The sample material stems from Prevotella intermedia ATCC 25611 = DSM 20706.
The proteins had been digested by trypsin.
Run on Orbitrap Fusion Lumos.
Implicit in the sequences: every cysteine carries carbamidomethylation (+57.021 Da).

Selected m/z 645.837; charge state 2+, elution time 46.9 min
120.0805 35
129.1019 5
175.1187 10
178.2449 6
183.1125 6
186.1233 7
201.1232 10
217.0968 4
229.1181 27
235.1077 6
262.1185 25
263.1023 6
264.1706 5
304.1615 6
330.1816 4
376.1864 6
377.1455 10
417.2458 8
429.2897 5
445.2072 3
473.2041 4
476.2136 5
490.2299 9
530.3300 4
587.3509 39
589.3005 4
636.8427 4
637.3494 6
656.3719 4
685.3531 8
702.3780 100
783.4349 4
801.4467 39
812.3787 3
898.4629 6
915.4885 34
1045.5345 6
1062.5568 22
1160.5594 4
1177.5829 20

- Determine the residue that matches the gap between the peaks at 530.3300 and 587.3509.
  Gap 57.0209: glycine (G), residue mass 57.0215.

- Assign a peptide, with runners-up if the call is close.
  IDFNVN[Deamidated]GILER
Confidence: 99%
Could also be: none close

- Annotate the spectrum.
  y1 = 175.1187; y2 = 304.1615; y3 = 417.2458; y4 = 530.3300; y5 = 587.3509; y6 = 702.3780; y7 = 801.4467; y8 = 915.4885; y9 = 1062.5568; y10 = 1177.5829; b2 = 229.1181; b3 = 376.1864; b4 = 490.2299; b5 = 589.3005; y6-NH3 = 685.3531; y7-H2O = 783.4349; y8-NH3 = 898.4629; y9-NH3 = 1045.5345; y10-NH3 = 1160.5594; b4-NH3 = 473.2041; a2 = 201.1232; int DF-CO = 235.1077; int FN = 262.1185; int DF = 263.1023; int DFN = 377.1455; int DFNV = 476.2136; imm. F = 120.0805

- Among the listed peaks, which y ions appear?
  y1, y2, y3, y4, y5, y6, y7, y8, y9 and y10.

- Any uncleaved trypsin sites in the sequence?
  None were missed.